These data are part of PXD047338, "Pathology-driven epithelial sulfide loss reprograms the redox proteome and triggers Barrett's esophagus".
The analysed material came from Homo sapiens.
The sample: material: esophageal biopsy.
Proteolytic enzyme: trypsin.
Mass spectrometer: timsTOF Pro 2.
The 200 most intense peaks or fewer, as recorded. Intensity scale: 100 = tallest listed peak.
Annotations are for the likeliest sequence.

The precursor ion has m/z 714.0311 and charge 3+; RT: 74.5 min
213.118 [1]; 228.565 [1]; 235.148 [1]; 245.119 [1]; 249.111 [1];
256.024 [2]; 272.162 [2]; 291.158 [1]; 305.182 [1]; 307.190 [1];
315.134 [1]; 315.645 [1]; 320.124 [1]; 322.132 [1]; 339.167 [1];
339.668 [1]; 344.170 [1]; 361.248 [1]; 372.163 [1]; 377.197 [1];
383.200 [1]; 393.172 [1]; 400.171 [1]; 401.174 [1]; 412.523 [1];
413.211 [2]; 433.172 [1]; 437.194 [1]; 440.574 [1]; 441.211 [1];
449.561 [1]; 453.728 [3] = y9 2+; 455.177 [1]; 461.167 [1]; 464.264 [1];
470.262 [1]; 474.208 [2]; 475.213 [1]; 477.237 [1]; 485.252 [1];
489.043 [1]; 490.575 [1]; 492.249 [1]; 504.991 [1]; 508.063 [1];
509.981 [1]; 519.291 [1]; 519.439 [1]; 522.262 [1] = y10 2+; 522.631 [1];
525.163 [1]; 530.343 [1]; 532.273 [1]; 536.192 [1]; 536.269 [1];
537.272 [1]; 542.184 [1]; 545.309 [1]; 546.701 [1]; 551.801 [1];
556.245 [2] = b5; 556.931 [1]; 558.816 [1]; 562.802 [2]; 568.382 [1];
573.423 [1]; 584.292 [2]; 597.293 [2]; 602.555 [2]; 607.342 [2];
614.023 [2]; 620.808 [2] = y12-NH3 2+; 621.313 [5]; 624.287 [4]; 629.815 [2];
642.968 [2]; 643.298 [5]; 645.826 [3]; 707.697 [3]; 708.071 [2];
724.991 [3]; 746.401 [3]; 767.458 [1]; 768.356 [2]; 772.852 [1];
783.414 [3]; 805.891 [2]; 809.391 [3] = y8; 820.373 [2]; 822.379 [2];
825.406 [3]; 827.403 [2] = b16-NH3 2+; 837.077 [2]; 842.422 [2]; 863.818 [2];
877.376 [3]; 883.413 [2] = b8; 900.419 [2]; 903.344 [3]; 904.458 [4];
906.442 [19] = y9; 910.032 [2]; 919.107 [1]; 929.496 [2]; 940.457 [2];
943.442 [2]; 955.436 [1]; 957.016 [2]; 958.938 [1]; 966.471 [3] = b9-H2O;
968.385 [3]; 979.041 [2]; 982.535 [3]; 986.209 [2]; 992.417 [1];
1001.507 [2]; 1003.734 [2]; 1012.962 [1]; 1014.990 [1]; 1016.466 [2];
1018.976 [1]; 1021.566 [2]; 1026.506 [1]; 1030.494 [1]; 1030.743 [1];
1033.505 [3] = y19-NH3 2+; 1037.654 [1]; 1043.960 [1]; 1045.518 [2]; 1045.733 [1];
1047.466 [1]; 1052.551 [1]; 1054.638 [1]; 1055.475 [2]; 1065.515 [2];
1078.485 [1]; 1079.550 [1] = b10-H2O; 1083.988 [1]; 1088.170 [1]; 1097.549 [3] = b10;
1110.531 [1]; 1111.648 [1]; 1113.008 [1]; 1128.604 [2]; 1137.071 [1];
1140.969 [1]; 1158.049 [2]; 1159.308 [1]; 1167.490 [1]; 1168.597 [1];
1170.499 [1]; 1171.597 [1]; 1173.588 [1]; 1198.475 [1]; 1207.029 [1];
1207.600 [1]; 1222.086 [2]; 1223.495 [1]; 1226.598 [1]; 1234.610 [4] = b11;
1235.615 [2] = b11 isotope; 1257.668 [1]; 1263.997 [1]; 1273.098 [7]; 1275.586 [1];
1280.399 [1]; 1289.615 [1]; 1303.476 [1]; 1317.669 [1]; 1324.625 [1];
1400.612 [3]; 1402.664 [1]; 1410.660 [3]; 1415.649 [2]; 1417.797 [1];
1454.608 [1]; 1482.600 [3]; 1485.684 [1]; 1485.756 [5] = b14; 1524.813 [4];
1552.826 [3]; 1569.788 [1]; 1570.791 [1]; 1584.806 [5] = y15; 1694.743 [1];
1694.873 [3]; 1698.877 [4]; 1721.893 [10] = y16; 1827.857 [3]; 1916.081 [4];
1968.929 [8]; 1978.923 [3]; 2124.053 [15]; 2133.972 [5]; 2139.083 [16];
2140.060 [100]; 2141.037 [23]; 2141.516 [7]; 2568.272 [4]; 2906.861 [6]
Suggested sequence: GDVFHVLDTLHPGPGQSHAR [0.90]
Modified residues: none; Calculated monoisotopic mass: 2139.0610 Da; Cleavages seen: 7 of 19; From protein: Tight junction protein ZO-3 (TJP3, O95049); Position in protein: 499-518; Protein's organism: Homo sapiens; Measured neutral mass: 2139.071 Da; Stretches of unproven order: G1-F4, V6-D8, T9-L10, G13-P14, G15-R20